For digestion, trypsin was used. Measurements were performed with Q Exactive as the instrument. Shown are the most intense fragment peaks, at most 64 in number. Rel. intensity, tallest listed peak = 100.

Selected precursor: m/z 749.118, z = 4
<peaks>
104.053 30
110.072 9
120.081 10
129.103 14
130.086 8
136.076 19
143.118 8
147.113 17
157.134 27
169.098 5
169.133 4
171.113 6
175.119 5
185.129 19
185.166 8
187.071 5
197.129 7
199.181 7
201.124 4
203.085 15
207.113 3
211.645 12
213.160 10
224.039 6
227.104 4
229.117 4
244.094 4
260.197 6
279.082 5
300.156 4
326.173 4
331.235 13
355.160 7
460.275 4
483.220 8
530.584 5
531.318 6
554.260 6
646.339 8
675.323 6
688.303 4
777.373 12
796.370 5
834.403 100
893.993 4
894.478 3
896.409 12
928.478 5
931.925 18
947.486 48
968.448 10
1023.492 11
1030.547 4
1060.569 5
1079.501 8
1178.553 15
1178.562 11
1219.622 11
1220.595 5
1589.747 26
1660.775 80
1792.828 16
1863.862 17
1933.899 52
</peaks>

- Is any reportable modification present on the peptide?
  Yes, namely oxidation on M6.

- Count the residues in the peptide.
  Residue count: 29.

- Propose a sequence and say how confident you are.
  KRGEFM[+15.9949]NEAVPAGEGAMAAILGMDAEALK
Chance of being right: 0.99

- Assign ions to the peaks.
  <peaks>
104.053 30 [imm. M]
110.072 9 [?]
120.081 10 [imm. F]
129.103 14 [y1-H2O]
130.086 8 [y1-NH3]
136.076 19 [?]
143.118 8 [internal-AV-CO]
147.113 17 [y1]
157.134 27 [internal-AI-CO]
169.098 5 [internal-PA]
169.133 4 [internal-VP-CO]
171.113 6 [internal-AV]
175.119 5 [?]
185.129 19 [internal-AI]
185.166 8 [?]
187.071 5 [internal-GE]
197.129 7 [internal-VP]
199.181 7 [?]
201.124 4 [?]
203.085 15 [internal-AM]
207.113 3 [?]
211.645 12 [?]
213.160 10 [?]
224.039 6 [?]
227.104 4 [?]
229.117 4 [?]
244.094 4 [internal-NE]
260.197 6 [y2]
279.082 5 [?]
300.156 4 [internal-EAV]
326.173 4 [?]
331.235 13 [y3]
355.160 7 [internal-PAGE]
460.275 4 [y4]
483.220 8 [internal-PAGEGA]
530.584 5 [b15^3+]
531.318 6 [y5]
554.260 6 [b16^3+]
646.339 8 [y6]
675.323 6 [?]
688.303 4 [?]
777.373 12 [y7]
796.370 5 [?]
834.403 100 [y8]
893.993 4 [?]
894.478 3 [?]
896.409 12 [b17^2+]
928.478 5 [?]
931.925 18 [b18^2+]
947.486 48 [y9]
968.448 10 [?]
1023.492 11 [?]
1030.547 4 [?]
1060.569 5 [y10]
1079.501 8 [b9]
1178.553 15 [?]
1178.562 11 [b10]
1219.622 11 [?]
1220.595 5 [?]
1589.747 26 [b15]
1660.775 80 [b16]
1792.828 16 [?]
1863.862 17 [?]
1933.899 52 [b19]
</peaks>

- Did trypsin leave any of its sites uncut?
  The number of missed sites is 2: after K1 and R2.

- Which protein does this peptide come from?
  Malonyl CoA-acyl carrier protein transacylase (fabD, P71019), residues 115 to 143.

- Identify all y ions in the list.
  y1, y2, y3, y4, y5, y6, y7, y8, y9 and y10.

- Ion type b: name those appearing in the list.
  b9, b10, b15, b16, b17, b18 and b19.